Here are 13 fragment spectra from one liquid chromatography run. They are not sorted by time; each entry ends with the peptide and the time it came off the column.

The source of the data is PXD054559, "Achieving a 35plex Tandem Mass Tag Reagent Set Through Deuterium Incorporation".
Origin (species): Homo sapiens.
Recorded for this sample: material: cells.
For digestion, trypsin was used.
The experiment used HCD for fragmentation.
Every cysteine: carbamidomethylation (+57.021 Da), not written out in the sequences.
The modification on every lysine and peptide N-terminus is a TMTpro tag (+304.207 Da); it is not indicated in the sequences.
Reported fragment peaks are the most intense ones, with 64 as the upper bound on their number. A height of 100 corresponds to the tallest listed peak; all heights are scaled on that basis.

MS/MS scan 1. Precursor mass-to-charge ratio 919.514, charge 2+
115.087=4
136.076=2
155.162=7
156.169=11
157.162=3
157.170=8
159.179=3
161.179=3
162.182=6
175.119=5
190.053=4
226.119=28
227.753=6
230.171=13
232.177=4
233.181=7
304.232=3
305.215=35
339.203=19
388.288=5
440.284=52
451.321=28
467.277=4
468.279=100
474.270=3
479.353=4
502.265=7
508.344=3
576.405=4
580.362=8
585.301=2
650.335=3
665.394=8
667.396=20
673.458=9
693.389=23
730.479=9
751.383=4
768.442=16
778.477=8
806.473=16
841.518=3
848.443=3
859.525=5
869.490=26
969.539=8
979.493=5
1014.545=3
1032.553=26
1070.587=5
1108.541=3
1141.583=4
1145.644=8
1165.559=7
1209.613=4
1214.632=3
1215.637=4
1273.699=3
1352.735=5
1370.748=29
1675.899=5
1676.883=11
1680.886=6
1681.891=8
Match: YPQIYTTSEK
Assignment confidence: secure
Ions assigned: [(136.076, "imm Y"), (226.119, "int. PQ"), (305.215, "cleaved tag"), (339.203, "int. PQI"), (440.284, "a1+"), (451.321, "y1+"), (468.279, "b1+"), (502.265, "int. PQIY"), (580.362, "y2+"), (665.394, "a3+"), (667.396, "y3+"), (693.389, "b3+"), (768.442, "y4+"), (778.477, "a4+"), (806.473, "b4+"), (869.490, "y5+"), (969.539, "b5+"), (1014.545, "y6-H2O+"), (1032.553, "y6+"), (1070.587, "b6+"), (1145.644, "y7+"), (1273.699, "y8+"), (1352.735, "y9-H2O+"), (1370.748, "y9+")]
Elution time: 41.9 minutes

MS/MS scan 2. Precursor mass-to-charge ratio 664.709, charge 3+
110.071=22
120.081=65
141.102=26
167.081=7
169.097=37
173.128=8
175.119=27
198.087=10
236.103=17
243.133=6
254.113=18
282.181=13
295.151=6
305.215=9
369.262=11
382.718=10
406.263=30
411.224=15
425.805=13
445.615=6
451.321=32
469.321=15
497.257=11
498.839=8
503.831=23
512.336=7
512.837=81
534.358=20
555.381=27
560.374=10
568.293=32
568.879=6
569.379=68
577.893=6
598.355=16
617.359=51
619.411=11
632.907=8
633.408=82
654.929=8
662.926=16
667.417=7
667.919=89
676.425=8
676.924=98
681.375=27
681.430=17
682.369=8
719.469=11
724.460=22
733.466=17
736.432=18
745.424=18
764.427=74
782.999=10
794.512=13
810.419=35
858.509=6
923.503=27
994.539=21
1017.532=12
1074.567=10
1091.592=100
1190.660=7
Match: TPNFPSSVLFM[Oxidation]K
Assignment confidence: secure
Ions assigned: [(120.081, "imm F"), (305.215, "cleaved tag"), (406.263, "b1+"), (451.321, "y1+"), (534.358, "y2-CH4SO+"), (598.355, "y2+"), (617.359, "b3+"), (681.430, "y3-CH4SO+"), (736.432, "a4+"), (745.424, "y3+"), (764.427, "b4+"), (794.512, "y4-CH4SO+"), (858.509, "y4+"), (1017.532, "b7-H2O+")]
Elution time: 80.3 minutes

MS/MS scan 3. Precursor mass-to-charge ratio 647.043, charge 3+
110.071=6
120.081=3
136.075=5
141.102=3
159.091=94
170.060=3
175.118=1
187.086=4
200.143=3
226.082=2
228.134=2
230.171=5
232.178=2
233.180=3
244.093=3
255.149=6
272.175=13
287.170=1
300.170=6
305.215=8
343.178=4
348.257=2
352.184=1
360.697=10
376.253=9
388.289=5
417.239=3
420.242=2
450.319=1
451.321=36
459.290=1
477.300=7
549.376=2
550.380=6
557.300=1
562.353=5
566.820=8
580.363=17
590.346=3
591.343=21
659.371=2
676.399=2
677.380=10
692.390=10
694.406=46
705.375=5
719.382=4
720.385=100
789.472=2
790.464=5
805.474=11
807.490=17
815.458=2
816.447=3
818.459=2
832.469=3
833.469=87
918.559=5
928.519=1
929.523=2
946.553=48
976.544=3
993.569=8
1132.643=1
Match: ATNELIWLNEK
Assignment confidence: secure
Ions assigned: [(159.091, "imm W"), (226.082, "int. NE-H2O"), (228.134, "int. LN"), (244.093, "int. NE"), (272.175, "int. IW-CO"), (300.170, "int. IW"), (305.215, "cleaved tag"), (348.257, "a1+"), (376.253, "b1+"), (451.321, "y1+"), (459.290, "b2-H2O+"), (477.300, "b2+"), (562.353, "y2-H2O+"), (580.363, "y2+"), (591.343, "b3+"), (676.399, "y3-H2O+"), (677.380, "y3-NH3+"), (692.390, "a4+"), (694.406, "y3+"), (720.385, "b4+"), (789.472, "y4-H2O+"), (790.464, "y4-NH3+"), (805.474, "a5+"), (807.490, "y4+"), (815.458, "b5-H2O+"), (816.447, "b5-NH3+"), (833.469, "b5+"), (918.559, "a6+"), (929.523, "b6-NH3+"), (946.553, "b6+"), (976.544, "y5-NH3+"), (993.569, "y5+"), (1132.643, "b7+")]
Elution time: 73.8 minutes

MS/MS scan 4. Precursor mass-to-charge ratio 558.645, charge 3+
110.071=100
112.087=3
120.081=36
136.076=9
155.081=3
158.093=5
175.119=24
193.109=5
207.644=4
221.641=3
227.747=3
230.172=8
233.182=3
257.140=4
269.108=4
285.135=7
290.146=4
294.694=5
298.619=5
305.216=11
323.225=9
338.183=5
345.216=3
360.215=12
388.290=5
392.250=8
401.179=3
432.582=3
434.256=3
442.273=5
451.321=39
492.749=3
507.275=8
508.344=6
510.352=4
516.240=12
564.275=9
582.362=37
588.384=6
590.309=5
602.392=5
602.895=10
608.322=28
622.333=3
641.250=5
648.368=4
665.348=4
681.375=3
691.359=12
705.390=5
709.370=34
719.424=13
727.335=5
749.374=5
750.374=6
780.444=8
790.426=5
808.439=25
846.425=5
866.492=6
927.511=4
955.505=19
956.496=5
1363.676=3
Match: STDTVFHMK
Assignment confidence: secure
Ions assigned: [(110.071, "imm H"), (120.081, "imm F"), (257.140, "int. FH-CO"), (269.108, "int. HM"), (285.135, "int. FH"), (305.216, "cleaved tag"), (360.215, "y3++"), (392.250, "b1+"), (451.321, "y1+"), (582.362, "y2+"), (590.309, "b3-H2O+"), (608.322, "b3+"), (681.375, "a4+"), (691.359, "b4-H2O+"), (709.370, "b4+"), (719.424, "y3+"), (780.444, "a5+"), (790.426, "b5-H2O+"), (808.439, "b5+"), (866.492, "y4+"), (927.511, "a6+"), (955.505, "b6+")]
Elution time: 37.5 minutes

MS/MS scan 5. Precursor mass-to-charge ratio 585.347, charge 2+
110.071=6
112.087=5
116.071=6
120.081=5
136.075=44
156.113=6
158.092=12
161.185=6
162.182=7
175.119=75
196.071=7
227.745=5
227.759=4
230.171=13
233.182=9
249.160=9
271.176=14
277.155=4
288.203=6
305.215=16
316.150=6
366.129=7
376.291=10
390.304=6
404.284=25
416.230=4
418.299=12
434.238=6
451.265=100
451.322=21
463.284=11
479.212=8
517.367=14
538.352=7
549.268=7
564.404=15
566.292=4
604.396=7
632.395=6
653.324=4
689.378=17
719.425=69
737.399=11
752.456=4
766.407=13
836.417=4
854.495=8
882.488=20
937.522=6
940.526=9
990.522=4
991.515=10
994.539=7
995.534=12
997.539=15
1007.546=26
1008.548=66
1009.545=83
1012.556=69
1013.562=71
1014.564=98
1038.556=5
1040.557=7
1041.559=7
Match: VLSDYLR
Assignment confidence: secure
Ions assigned: [(112.087, "imm R-NH3"), (136.075, "imm Y"), (158.092, "y1-NH3+"), (175.119, "y1+"), (271.176, "y2-NH3+"), (288.203, "y2+"), (305.215, "cleaved tag"), (316.150, "int. LSD"), (366.129, "int. SDY"), (376.291, "a1+"), (404.284, "b1+"), (434.238, "y3-NH3+"), (451.265, "y3+"), (479.212, "int. LSDY"), (517.367, "b2+"), (549.268, "y4-NH3+"), (566.292, "y4+"), (604.396, "b3+"), (653.324, "y5+"), (719.425, "b4+"), (766.407, "y6+"), (854.495, "a5+"), (882.488, "b5+")]
Elution time: 53.1 minutes

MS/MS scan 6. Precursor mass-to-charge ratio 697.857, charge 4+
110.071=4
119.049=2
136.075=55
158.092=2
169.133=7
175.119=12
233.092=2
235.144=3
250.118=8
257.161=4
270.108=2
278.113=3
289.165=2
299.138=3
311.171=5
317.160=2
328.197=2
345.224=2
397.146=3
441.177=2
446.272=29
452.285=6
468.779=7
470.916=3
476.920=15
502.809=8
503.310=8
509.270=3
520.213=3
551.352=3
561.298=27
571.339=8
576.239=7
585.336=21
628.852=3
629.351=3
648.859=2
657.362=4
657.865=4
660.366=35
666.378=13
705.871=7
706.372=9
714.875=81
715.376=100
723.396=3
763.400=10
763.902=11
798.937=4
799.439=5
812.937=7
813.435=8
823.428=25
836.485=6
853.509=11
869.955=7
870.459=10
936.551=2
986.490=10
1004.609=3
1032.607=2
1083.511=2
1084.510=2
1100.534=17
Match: FVDGLM[Oxidation]IHSGDPVNYYVDTAVR
Assignment confidence: secure
Ions assigned: [(110.071, "imm H"), (136.075, "imm Y"), (158.092, "y1-NH3+"), (175.119, "y1+"), (257.161, "y2-NH3+"), (270.108, "int. GDP"), (311.171, "int. PVN"), (328.197, "y3-NH3+"), (345.224, "y3+"), (397.146, "int. HSGD"), (441.177, "int. NYY"), (446.272, "y4+"), (452.285, "b1+"), (551.352, "b2+"), (561.298, "y5+"), (660.366, "y6+"), (666.378, "b3+"), (723.396, "b4+"), (823.428, "y7+"), (836.485, "b5+"), (986.490, "y8+"), (1032.607, "b7-CH4SO+"), (1083.511, "y9-NH3+"), (1084.510, "y9-NH3+ isotope"), (1100.534, "y9+")]
Elution time: 69.4 minutes

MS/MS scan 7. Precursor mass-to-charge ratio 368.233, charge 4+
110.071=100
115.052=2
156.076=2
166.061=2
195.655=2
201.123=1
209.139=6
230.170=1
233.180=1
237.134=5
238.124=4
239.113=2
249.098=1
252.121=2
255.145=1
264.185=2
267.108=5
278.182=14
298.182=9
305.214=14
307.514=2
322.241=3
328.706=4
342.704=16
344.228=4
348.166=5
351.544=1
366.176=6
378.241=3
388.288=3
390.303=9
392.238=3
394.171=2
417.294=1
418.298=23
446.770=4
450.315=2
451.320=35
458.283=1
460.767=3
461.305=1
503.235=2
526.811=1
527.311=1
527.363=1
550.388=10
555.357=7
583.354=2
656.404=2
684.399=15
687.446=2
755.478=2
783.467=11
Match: IHEVHVK
Assignment confidence: secure
Ions assigned: [(110.071, "imm H"), (209.139, "int. VH-CO"), (237.134, "int. VH"), (239.113, "int. HE-CO"), (249.098, "int. HE-H2O"), (267.108, "int. HE"), (278.182, "b2++"), (305.214, "cleaved tag"), (307.514, "b5+++"), (342.704, "b3++"), (344.228, "y3++"), (348.166, "int. HEV-H2O"), (351.544, "y6+++"), (366.176, "int. HEV"), (390.303, "a1+"), (392.238, "b4++"), (418.298, "b1+"), (451.320, "y1+"), (458.283, "y5++"), (460.767, "b5++"), (503.235, "int. HEVH"), (526.811, "y6++"), (527.311, "y6++ isotope"), (527.363, "a2+"), (550.388, "y2+"), (555.357, "b2+"), (656.404, "a3+"), (684.399, "b3+"), (687.446, "y3+"), (755.478, "a4+"), (783.467, "b4+")]
Elution time: 19.1 minutes

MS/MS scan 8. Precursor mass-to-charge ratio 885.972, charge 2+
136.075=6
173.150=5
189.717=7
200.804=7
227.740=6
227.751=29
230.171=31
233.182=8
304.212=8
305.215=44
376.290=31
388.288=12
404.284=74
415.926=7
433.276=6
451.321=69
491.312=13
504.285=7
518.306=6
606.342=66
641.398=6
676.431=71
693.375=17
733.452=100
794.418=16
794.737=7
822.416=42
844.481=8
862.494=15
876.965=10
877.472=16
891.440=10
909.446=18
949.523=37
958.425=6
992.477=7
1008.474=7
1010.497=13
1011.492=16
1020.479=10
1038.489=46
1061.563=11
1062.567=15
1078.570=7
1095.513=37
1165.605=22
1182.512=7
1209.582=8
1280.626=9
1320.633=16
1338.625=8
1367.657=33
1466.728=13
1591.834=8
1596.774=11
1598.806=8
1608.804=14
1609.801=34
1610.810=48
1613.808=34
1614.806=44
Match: VSDSESEGPQK
Assignment confidence: secure
Ions assigned: [(305.215, "cleaved tag"), (376.290, "a1+"), (404.284, "b1+"), (451.321, "y1+"), (491.312, "b2+"), (606.342, "b3+"), (676.431, "y3+"), (693.375, "b4+"), (733.452, "y4+"), (794.418, "a5+"), (822.416, "b5+"), (844.481, "y5-H2O+"), (862.494, "y5+"), (876.965, "precursor-H2O++"), (877.472, "precursor-H2O++ isotope"), (891.440, "b6-H2O+"), (909.446, "b6+"), (949.523, "y6+"), (1010.497, "a7+"), (1020.479, "b7-H2O+"), (1038.489, "b7+"), (1078.570, "y7+"), (1095.513, "b8+"), (1165.605, "y8+"), (1280.626, "y9+"), (1320.633, "b10+"), (1367.657, "y10+")]
Elution time: 16.7 minutes

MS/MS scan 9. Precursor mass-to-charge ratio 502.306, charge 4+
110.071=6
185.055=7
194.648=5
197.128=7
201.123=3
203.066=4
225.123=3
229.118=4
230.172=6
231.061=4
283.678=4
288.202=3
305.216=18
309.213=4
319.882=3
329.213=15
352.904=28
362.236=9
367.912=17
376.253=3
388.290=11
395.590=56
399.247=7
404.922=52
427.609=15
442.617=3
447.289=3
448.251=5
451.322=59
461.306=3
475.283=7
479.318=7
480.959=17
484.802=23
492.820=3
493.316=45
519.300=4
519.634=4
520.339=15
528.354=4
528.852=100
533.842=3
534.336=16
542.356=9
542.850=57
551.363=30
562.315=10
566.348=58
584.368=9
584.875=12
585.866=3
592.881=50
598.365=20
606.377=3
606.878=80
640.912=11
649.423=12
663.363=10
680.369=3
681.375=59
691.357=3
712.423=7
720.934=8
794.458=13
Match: RRPTLGVQLDDK
Assignment confidence: secure
Ions assigned: [(201.123, "int. LD-CO"), (203.066, "int. DD-CO"), (229.118, "int. LD"), (231.061, "int. DD"), (283.678, "y2++"), (305.216, "cleaved tag"), (309.213, "b2++"), (329.213, "b6+++"), (362.236, "b7+++"), (404.922, "b8+++"), (442.617, "b9+++"), (451.322, "y1+"), (480.959, "b10+++"), (484.802, "b6-NH3++"), (493.316, "b6++"), (519.300, "b11+++"), (519.634, "b11+++ isotope"), (533.842, "b7-H2O++"), (534.336, "b7-NH3++"), (542.850, "b7++"), (566.348, "y2+"), (598.365, "b8-NH3++"), (606.878, "b8++"), (663.363, "y3-H2O+"), (681.375, "y3+"), (712.423, "b10-NH3++"), (720.934, "b10++"), (794.458, "y4+")]
Elution time: 28.9 minutes

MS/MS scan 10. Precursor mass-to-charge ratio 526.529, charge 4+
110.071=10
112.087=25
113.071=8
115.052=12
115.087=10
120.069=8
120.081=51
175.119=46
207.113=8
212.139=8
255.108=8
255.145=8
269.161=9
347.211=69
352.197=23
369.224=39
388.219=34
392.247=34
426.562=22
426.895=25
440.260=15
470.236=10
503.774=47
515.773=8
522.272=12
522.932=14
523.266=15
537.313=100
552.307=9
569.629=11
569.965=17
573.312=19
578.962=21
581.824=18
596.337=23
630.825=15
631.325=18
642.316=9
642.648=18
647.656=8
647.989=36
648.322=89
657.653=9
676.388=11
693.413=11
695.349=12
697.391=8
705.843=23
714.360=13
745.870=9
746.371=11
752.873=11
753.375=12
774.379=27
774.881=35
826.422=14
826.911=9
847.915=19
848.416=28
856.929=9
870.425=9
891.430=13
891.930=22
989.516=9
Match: SFGTEDRPTDRPAPPR
Assignment confidence: secure
Ions assigned: [(112.087, "imm R-NH3"), (120.081, "imm F"), (175.119, "y1+"), (255.145, "y2-NH3+"), (269.161, "y5++"), (347.211, "y6++"), (352.197, "y3-NH3+"), (369.224, "y3+"), (388.219, "y10+++"), (392.247, "b1+"), (426.562, "y11+++"), (426.895, "y11+++ isotope"), (440.260, "y4+"), (470.236, "int. DRPT"), (503.774, "y9++"), (522.932, "b11+++"), (523.266, "b11+++ isotope"), (537.313, "y5+"), (573.312, "y10-NH3++"), (578.962, "b13+++"), (581.824, "y10++"), (596.337, "b3+"), (630.825, "y11-NH3++"), (631.325, "y11-NH3++ isotope"), (676.388, "y6-NH3+"), (693.413, "y6+"), (695.349, "y12-NH3++"), (705.843, "b10++"), (745.870, "y13-NH3++"), (746.371, "y13-NH3++ isotope"), (774.379, "y14-NH3++"), (774.881, "y14-NH3++ isotope"), (826.422, "b5+"), (847.915, "y15-NH3++"), (848.416, "y15-NH3++ isotope"), (989.516, "y9-NH3+")]
Elution time: 15.2 minutes

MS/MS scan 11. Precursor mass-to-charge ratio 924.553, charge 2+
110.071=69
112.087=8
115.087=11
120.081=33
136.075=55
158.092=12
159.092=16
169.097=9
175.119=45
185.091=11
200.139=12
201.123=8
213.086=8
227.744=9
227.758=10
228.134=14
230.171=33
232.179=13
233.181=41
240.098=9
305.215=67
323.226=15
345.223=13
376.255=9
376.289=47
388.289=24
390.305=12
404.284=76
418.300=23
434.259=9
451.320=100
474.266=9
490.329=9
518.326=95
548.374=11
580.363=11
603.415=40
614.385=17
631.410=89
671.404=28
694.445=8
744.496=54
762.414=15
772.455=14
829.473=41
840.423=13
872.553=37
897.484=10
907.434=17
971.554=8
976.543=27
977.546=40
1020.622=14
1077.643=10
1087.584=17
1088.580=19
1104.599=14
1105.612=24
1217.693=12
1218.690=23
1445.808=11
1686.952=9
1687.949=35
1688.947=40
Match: VNIIQFGTGYK
Assignment confidence: secure
Ions assigned: [(120.081, "imm F"), (136.075, "imm Y"), (200.139, "int. NI-CO"), (228.134, "int. NI"), (305.215, "cleaved tag"), (376.289, "a1+"), (404.284, "b1+"), (451.320, "y1+"), (490.329, "a2+"), (518.326, "b2+"), (603.415, "a3+"), (614.385, "y2+"), (631.410, "b3+"), (671.404, "y3+"), (744.496, "b4+"), (772.455, "y4+"), (829.473, "y5+"), (872.553, "b5+"), (976.543, "y6+"), (1087.584, "y7-NH3+"), (1088.580, "y7-NH3+ isotope"), (1104.599, "y7+"), (1217.693, "y8+")]
Elution time: 75.1 minutes

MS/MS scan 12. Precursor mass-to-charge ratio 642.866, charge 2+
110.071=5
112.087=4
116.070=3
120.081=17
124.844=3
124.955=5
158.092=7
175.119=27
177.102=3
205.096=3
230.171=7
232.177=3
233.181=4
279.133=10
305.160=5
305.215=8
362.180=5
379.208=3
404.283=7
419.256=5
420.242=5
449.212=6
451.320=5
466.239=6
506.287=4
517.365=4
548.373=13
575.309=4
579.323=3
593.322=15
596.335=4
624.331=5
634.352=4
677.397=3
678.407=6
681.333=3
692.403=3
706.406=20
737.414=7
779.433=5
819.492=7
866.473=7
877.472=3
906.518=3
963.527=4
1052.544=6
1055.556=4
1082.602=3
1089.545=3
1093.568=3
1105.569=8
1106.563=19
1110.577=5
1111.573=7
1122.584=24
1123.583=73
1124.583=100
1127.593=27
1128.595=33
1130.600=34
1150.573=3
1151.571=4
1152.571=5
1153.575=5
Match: NSSLLSGFR
Assignment confidence: secure
Ions assigned: [(112.087, "imm R-NH3"), (120.081, "imm F"), (158.092, "y1-NH3+"), (175.119, "y1+"), (305.160, "y2-NH3+"), (305.215, "cleaved tag"), (362.180, "y3-NH3+"), (379.208, "y3+"), (419.256, "b1+"), (449.212, "y4-NH3+"), (466.239, "y4+"), (506.287, "b2+"), (575.309, "b3-H2O+"), (579.323, "y5+"), (593.322, "b3+"), (634.352, "precursor-NH3++"), (678.407, "a4+"), (692.403, "y6+"), (706.406, "b4+"), (779.433, "y7+"), (819.492, "b5+"), (866.473, "y8+"), (906.518, "b6+"), (963.527, "b7+"), (1093.568, "b8-NH3+")]
Elution time: 45.8 minutes

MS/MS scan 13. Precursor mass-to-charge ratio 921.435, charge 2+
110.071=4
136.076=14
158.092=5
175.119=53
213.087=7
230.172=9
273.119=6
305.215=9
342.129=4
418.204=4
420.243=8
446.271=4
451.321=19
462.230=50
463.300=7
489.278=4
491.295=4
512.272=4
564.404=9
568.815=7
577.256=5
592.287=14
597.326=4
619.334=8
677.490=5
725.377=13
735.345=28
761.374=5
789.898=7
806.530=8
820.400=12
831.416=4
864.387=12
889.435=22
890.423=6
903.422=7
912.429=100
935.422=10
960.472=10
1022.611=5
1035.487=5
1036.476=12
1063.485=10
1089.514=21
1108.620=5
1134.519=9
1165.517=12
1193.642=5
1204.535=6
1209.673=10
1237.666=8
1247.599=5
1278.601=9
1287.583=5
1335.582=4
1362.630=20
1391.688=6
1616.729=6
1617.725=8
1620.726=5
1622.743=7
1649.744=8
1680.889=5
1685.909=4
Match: WM[Oxidation]DEAQALDTADR
Assignment confidence: secure
Ions assigned: [(158.092, "y1-NH3+"), (175.119, "y1+"), (273.119, "y2-NH3+"), (305.215, "cleaved tag"), (462.230, "y4+"), (463.300, "a1+"), (491.295, "b1+"), (577.256, "y5+"), (735.345, "b3-H2O+"), (761.374, "y7+"), (864.387, "b4-H2O+"), (889.435, "y8+"), (912.429, "precursor-H2O++"), (935.422, "b5-H2O+"), (960.472, "y9+"), (1063.485, "b6-H2O+"), (1089.514, "y10+"), (1134.519, "b7-H2O+"), (1204.535, "y11+"), (1247.599, "b8-H2O+"), (1287.583, "y12-CH4SO+"), (1362.630, "b9-H2O+"), (1649.744, "b12-H2O+")]
Elution time: 57.8 minutes